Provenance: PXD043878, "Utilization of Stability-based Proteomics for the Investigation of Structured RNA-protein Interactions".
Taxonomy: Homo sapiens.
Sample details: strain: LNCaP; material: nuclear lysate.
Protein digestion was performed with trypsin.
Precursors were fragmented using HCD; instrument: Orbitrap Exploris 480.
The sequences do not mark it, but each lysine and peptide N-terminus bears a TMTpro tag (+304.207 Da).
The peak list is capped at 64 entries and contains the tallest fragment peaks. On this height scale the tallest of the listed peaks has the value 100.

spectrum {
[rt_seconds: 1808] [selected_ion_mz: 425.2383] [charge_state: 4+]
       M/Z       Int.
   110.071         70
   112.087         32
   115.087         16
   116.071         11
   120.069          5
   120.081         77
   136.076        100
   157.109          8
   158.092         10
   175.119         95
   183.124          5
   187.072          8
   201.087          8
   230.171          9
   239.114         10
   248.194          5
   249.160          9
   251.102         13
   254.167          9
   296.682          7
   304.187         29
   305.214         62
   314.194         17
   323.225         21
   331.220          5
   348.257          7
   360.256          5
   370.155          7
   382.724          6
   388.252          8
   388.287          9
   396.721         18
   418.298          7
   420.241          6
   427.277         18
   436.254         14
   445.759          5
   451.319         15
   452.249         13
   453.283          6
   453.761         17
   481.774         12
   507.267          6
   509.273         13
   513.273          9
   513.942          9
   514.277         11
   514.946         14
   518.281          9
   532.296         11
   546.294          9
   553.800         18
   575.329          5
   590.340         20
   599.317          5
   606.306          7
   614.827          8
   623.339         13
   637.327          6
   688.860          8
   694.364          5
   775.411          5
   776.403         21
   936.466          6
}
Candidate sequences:
1) MRAELGEYIRR, 0.99
Modifications: only the fixed ones | Molecular formula: C67[13C]7H125N21[15N]2O20S | Calculated mass: 1696.9367 Da | Precursor mass error: -7.4 ppm | Cleavages seen: 8 of 10 | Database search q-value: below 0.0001 | Source protein: Cytoplasmic dynein 1 heavy chain 1 (DYNC1H1, Q14204) | Position in protein: 2510-2520 | Precursor neutral mass: 1696.924 Da | Residues whose order the peaks leave open: L5-G6, Y8-I9
Ions assigned:
  112.087 Imm-R-NH3
  136.076 Imm-Y
  157.109 y1-H2O
  158.092 y1-NH3
  175.119 y1
  187.072 internal GE
  201.087 internal AE
  296.682 b2++
  304.187 y4++
  305.214 tag ion
  314.194 y2-NH3
  331.220 y2
  396.721 b4++
  427.277 y3-NH3
  436.254 b1
  453.761 y7++
  481.774 b6++
  509.273 y8-H2O++
  518.281 y8++
  546.294 b7++
  553.800 y9++
  575.329 b2-NH3
  590.340 y4-NH3
  623.339 y10-NH3++
  775.411 b4-NH3
  776.403 y6-NH3